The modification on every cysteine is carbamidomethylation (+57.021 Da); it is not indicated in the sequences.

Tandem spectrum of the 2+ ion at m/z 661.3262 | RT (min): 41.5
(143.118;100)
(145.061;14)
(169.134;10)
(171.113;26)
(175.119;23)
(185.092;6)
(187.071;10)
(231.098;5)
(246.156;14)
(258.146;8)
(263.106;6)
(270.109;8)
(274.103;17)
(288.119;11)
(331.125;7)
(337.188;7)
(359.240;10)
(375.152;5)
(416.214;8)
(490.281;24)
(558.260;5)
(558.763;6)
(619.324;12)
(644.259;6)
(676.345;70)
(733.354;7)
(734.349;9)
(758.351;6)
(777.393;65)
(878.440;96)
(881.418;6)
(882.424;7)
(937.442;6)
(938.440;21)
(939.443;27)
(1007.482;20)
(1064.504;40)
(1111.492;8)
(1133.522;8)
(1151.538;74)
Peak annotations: 143.118 = a2+, 878.440 = y8+, 1151.538 = y11+, 676.345 = y6+, 777.393 = y7+, 1064.504 = y10+, 171.113 = b2+, 490.281 = y4+, 175.119 = y1+, 1007.482 = y9+, 274.103 = int(SGE), 246.156 = y2+, 145.061 = int(SG), 619.324 = y5+, 288.119 = int(GET), 359.240 = y3+, 187.071 = int(GE), 1133.522 = y11-H2O+, 270.109 = int(GET-H2O), 258.146 = b3+, 375.152 = int(SGET), 231.098 = int(ET)
Proposed peptides:
  GISGETTGEMLAR [0.99]
Elemental formula: C53H92N16O21S
Explained intensity: 81%
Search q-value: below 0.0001
Neutral mass: 1320.638 Da

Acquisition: Species sampled: Moorella thermoacetica ATCC 39073. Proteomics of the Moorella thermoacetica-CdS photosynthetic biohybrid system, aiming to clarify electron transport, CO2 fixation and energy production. The digesting enzyme was trypsin. Spectra were acquired by HCD fragmentation; the instrument was Orbitrap Fusion Lumos.